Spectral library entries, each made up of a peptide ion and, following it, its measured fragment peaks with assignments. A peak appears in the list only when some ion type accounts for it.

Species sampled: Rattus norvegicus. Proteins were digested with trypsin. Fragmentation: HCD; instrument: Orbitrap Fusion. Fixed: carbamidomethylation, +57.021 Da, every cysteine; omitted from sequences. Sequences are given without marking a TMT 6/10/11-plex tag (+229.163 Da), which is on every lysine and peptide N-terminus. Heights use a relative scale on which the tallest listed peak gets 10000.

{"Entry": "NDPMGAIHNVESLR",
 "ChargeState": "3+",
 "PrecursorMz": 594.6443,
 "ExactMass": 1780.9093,
 "mass": [158.0924,175.1189,186.1237,214.1186,230.1702,251.1503,252.1092,271.1766,286.1221,344.2137,351.1779,358.2089,375.2356,427.7279,459.2405,504.2779,533.2719,556.2937,590.2934,603.3464,659.3392,687.3340,700.3630,716.3605,717.3890,744.3553,787.3976,815.3925,837.4230,854.4478,900.4815,928.4761,967.5316,1095.5895],
 "RelativeIntensity": [649,2323,635,441,1056,466,1533,399,423,1165,496,469,1812,1792,10000,1307,454,2991,536,2585,545,1006,1249,456,6382,5439,3303,6245,555,4011,757,2153,604,940],
 "assignment": ["y1-NH3","y1","internal NV-CO","internal NV","cleaved tag","internal IH","internal HN","y2-NH3","internal PMG","b1","internal HNV","y3-NH3","y3","y7²⁺","b2","y4","b8²⁺","b3","b9²⁺","y5","a4","b4","y6-NH3","a5","y6","b5","a6","b6","y7-NH3","y7","a7","b7","y8","y10"]}
Chance of being right: 99%

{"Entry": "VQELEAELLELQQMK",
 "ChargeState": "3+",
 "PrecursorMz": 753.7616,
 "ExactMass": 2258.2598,
 "mass": [201.0869,215.1389,230.1701,243.1339,329.2387,376.2764,457.2977,507.3169,558.3457,586.3407,618.3492,635.3755,699.4248,746.4084,763.4343,828.4675,876.5187,899.5046,1000.5528,1005.5602,1028.5469,1141.6312,1254.7155],
 "RelativeIntensity": [1348,950,2825,1444,710,6382,903,4792,546,4133,1203,3284,3167,1515,2346,5894,1068,4548,1074,751,10000,2874,684],
 "assignment": ["internal EA","internal EL-CO","cleaved tag","internal EL","b1","y1","b2","y2","a3","b3","y3-NH3","y3","b4","y4-NH3","y4","b5","y5","b6","a7","y6","b7","b8","b9"]}
Chance of being right: 99%

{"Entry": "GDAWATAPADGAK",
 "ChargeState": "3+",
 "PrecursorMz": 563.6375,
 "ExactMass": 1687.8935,
 "mass": [141.1020,159.0915,169.0970,230.1699,284.1238,376.2761,394.2294,402.2187,447.3132,473.2559,504.3347,619.3614,631.3403,659.3350,690.3989,702.3763,730.3721,787.4507,813.4092,831.4197,902.4564],
 "RelativeIntensity": [1991,2387,942,10000,1610,9356,1556,2767,1459,5348,5435,5126,2081,6445,3635,857,3905,4645,3519,2554,804],
 "assignment": ["internal AP-CO","imm W","internal AP","cleaved tag","internal PAD","y1","y6²⁺","b2","y2","b3","y3","y4","a4","b4","y5","a5","b5","y6","b6-H2O","b6","b7"]}
Chance of being right: 99%

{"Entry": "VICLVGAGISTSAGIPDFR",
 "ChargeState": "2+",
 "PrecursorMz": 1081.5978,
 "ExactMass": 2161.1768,
 "mass": [120.0804,158.0921,175.1187,213.0867,230.1699,246.1266,274.1219,301.2436,305.1607,322.1872,329.2386,360.1559,373.1907,414.3274,442.3228,517.2408,534.2677,574.3596,602.3541,687.4427,715.4382,775.4080,814.5079,871.5270,999.5886,1220.6216,1291.6726,1348.6885],
 "RelativeIntensity": [757,626,1637,851,7065,457,591,2598,1370,10000,4167,367,378,502,2372,1085,748,841,3010,379,2233,348,1115,612,898,358,368,520],
 "assignment": ["imm F","y1-NH3","y1","internal PD","cleaved tag","internal IC-CO","internal IC","a1","y2-NH3","y2","b1","internal PDF","internal CLV","a2","b2","y4-NH3","y4","a3","b3","a4","b4","y7","b5","b6","b8","y12","y13","y14"]}
Chance of being right: 99%

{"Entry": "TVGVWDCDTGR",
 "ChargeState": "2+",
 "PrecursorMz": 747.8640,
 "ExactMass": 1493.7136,
 "mass": [158.0923,159.0916,175.1188,215.1138,230.1701,232.1403,276.0649,302.1134,303.2231,316.1616,331.2180,333.1881,377.1130,402.2918,430.2865,487.3083,558.3817,577.1710,586.3765,591.2196,608.2457,723.2729,744.4601,772.4557,887.4823,909.3509,1065.4404,1162.5382,1164.5079],
 "RelativeIntensity": [1909,1859,3311,880,5215,814,980,823,1886,1054,4316,10000,464,991,2017,4883,2330,563,3855,563,5181,648,545,819,2444,934,1732,1187,1246],
 "assignment": ["y1-NH3","imm W","y1","y2-NH3","cleaved tag","y2","internal DC","internal WD","a1","y3-NH3","b1","y3","internal CDT","a2","b2","b3","a4","internal WDCD","b4","y5-NH3","y5","y6","a5","b5","b6","y7","y9","b8","y10"]}
Chance of being right: 99%